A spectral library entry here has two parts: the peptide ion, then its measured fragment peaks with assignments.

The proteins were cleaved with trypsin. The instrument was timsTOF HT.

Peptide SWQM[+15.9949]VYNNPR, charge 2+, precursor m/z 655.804
(244.093,0.063)
(246.124,0.096) a2
(272.174,0.100) y2
(386.214,0.127) y3
(402.175,0.175) b3
(478.742,0.134)
(500.259,0.125) y4
(500.263,0.195)
(510.235,0.136)
(517.271,0.104)
(517.283,0.154)
(548.236,0.095)
(549.211,0.146) b4
(549.220,0.135)
(563.258,0.061)
(588.308,0.078)
(589.321,0.098)
(603.775,0.089) y9-NH3^2
(620.287,0.083)
(623.805,0.165) p-CH4SO^2
(647.292,0.190) p-NH3^2
(663.323,1.000) y5
(674.294,0.044)
(699.353,0.058)
(717.379,0.066)
(745.367,0.054) y6-NH3
(762.387,0.627) y6
(909.417,0.513) y7
(910.445,0.058)
(956.472,0.085)
(974.489,0.091)
(995.471,0.134)
(1019.485,0.174)
(1020.452,0.334) y8-NH3
(1037.477,0.282)
(1037.483,0.702) y8
(1105.513,0.104)
(1223.560,0.141) y9
(1293.577,0.196)
(1294.536,0.079)
Estimated confidence: confident

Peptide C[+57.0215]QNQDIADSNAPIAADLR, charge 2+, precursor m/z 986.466
(288.207,0.016) y2
(403.227,0.025) y3
(474.275,0.011) y4
(531.195,0.024) b4
(545.306,0.060) y5
(646.215,0.026)
(646.228,0.055) b5
(731.316,0.017) a6
(742.274,0.017) b6-NH3
(743.296,0.012)
(755.439,0.134) y7
(755.444,0.100)
(759.309,0.052) b6
(764.405,0.102)
(777.399,0.017)
(826.466,0.014)
(826.479,0.024) y8
(830.329,0.014)
(830.351,0.030) b7
(917.472,0.014)
(934.475,0.011)
(940.517,0.016) y9
(945.380,0.020) b8
(947.363,0.011)
(977.447,0.066) p-H2O^2
(988.403,0.024)
(988.450,0.021)
(1027.553,0.039) y10
(1143.582,0.020)
(1146.447,0.010) b10
(1213.616,0.057) y12
(1217.480,0.036) b11
(1326.699,0.011) y13
(1509.797,0.025)
(1527.799,0.218)
(1683.827,0.026) y16
(1954.893,0.142)
(1954.996,0.015)
(1969.997,0.073)
(1971.925,1.000) p
Estimated confidence: confident